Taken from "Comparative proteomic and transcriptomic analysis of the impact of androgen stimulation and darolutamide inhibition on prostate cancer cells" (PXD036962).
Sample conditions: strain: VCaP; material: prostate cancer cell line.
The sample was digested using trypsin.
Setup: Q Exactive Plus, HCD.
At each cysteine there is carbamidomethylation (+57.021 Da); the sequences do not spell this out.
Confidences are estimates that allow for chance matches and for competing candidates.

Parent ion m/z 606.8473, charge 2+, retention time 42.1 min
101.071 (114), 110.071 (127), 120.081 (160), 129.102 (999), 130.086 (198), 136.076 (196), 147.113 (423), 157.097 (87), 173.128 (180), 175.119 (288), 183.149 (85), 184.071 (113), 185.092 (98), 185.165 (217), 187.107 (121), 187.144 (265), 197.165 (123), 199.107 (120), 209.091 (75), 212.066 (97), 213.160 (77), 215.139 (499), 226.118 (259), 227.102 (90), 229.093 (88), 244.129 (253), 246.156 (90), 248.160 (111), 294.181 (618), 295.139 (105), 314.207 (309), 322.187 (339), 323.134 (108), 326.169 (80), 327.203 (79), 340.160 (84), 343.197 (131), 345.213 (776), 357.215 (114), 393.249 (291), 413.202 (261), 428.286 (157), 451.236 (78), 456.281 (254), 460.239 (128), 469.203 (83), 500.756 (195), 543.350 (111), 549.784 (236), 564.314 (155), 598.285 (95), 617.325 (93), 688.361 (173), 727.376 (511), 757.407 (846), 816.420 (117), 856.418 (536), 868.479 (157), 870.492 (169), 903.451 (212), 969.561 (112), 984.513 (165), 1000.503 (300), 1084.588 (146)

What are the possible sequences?
KDVLPTVDPTK (99%)

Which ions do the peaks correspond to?
147.113 y1, 248.160 y2, 345.213 y3, 460.239 y4, 757.407 y7, 870.492 y8, 969.561 y9, 1084.588 y10, 244.129 b2, 343.197 b3, 456.281 b4, 868.479 b8, 129.102 y1-H2O, 130.086 y1-NH3, 327.203 y3-H2O, 226.118 b2-H2O, 227.102 b2-NH3, 326.169 b3-NH3, 428.286 a4, 413.202 PTVD internal

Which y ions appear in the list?
y1, y2, y3, y4, y7, y8, y9 and y10.